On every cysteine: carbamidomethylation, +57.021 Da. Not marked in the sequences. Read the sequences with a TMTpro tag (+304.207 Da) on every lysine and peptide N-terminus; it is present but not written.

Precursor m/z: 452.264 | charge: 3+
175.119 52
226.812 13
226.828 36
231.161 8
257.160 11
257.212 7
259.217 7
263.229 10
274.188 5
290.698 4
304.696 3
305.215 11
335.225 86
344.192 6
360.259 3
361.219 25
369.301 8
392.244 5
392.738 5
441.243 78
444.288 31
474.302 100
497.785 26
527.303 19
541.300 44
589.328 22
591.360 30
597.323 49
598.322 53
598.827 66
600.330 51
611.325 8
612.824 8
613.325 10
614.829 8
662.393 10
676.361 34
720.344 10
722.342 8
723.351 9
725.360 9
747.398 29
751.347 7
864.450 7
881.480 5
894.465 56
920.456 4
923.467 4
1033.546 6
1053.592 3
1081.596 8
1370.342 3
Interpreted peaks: 175.119 y1, 274.188 y2, 361.219 y3, 474.302 y4, 589.328 y5, 676.361 y6, 747.398 y7, 894.465 y8, 231.161 b1(2+), 304.696 b2(2+), 881.480 b5, 441.243 b5(2+), 497.785 b6(2+), 1081.596 b7, 541.300 b7(2+), 257.160 y2-17, 344.192 y3-17, 591.360 b2-17, 662.393 b3-17, 864.450 b5-17, 1053.592 a7, 305.215 tag ion
Ranking:
#1 RFASDLSVR - high, 99%
PTMs: only the fixed ones
Elemental formula: C53[13C]7H100N16[15N]2O17
Explained intensity: 51%
Backbone bonds with an ion: 8 of 8
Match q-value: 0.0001
From protein: Universal stress protein (Bd3193, Q6MIG5)
Protein positions: 28-36
Taxon: Bdellovibrio bacteriovorus
Measured neutral mass: 1353.770 Da
Order not shown by the fragments: none

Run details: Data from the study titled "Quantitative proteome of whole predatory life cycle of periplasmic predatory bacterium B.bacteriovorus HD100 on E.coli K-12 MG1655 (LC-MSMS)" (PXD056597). Source organism: Bdellovibrio bacteriovorus HD100. Sample conditions: strain: HD100 and K-12 MG1655; material: cell pellet; genotype: wild type; medium: Ca/HEPES buffer. Protein cleavage by trypsin. The spectra were recorded on Orbitrap Fusion Lumos.